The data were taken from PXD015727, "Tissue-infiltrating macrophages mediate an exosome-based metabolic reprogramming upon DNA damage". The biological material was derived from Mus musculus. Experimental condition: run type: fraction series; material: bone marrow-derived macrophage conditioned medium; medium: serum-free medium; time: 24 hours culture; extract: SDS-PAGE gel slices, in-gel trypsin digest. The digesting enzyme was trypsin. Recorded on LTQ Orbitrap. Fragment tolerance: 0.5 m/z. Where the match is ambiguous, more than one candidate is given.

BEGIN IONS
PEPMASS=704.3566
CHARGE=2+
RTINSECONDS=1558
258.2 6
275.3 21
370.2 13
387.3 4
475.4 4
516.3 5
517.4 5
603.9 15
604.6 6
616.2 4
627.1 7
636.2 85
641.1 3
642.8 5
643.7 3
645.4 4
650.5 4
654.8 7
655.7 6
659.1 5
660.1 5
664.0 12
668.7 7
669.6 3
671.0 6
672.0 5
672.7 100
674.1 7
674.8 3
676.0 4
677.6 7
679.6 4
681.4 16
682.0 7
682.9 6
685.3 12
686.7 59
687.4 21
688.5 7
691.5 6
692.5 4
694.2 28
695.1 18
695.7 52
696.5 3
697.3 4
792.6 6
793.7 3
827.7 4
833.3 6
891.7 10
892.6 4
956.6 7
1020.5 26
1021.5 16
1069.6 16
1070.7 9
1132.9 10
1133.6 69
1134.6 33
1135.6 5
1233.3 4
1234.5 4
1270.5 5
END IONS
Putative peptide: HHLEVM[Oxidation]EELVR
Estimated probability: 0.99
Chemical formula: C60H98N18O19S
Calculated monoisotopic mass: 1406.6976 Da
Precursor mass error: +0.7 ppm
Explained intensity: 36%
Bond coverage: 8 of 10
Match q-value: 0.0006
From protein: Beta-glucuronidase (Gusb, P12265)
Neutral mass: 1406.699 Da
Order not shown by the fragments: L9-R11
Ion assignments: b2 = 275.3; b3-H2O = 370.2; y3 = 387.3; y4 = 516.3; b4 = 517.4; y10^2+ = 636.2; y5 = 645.4; p-H2O^2+ = 695.7; y6 = 792.6; y6 isotope = 793.7; y7 = 891.7; y8 = 1020.5; y9 = 1133.6